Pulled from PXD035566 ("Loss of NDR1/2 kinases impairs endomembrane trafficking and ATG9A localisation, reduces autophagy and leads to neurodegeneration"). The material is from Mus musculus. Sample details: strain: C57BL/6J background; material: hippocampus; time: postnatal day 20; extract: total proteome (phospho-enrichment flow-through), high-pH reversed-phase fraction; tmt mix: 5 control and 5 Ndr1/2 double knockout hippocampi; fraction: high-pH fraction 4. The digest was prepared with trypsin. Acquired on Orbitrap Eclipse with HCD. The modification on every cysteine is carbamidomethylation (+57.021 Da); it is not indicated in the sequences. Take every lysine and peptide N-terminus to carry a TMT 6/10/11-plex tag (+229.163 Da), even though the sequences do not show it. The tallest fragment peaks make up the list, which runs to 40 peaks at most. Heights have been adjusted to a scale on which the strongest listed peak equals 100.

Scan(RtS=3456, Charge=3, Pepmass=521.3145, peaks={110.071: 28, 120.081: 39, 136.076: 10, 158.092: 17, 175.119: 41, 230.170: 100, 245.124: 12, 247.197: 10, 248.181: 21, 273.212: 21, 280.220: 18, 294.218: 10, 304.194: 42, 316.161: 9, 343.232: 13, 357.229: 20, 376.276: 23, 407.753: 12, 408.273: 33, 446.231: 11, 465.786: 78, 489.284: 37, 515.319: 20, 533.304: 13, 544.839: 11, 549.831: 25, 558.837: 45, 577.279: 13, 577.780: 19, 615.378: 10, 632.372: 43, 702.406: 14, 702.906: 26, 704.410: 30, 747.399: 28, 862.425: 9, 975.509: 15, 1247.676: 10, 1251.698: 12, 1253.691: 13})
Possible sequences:
1. KLDDVSLASR: 0.99
Share of listed intensity explained: 53%; Bonds covered: 8 of 9; From protein: Prickle-like protein 1 (Prickle1, Q3U5C7)
Peak annotations: 230.17 -> cleaved tag | 465.79 -> b4^2 | 558.84 -> b6^2 | 632.37 -> y6 | 175.12 -> y1 | 408.27 -> b3^2 | 747.40 -> y7 | 549.83 -> b6-18^2 | 515.32 -> b5^2 | 158.09 -> y1-17 | 975.51 -> y9 | 533.30 -> y5 | 245.12 -> y2-17 | 615.38 -> b7^2 | 294.22 -> b1^2 | 862.43 -> y8 | 316.16 -> y3-17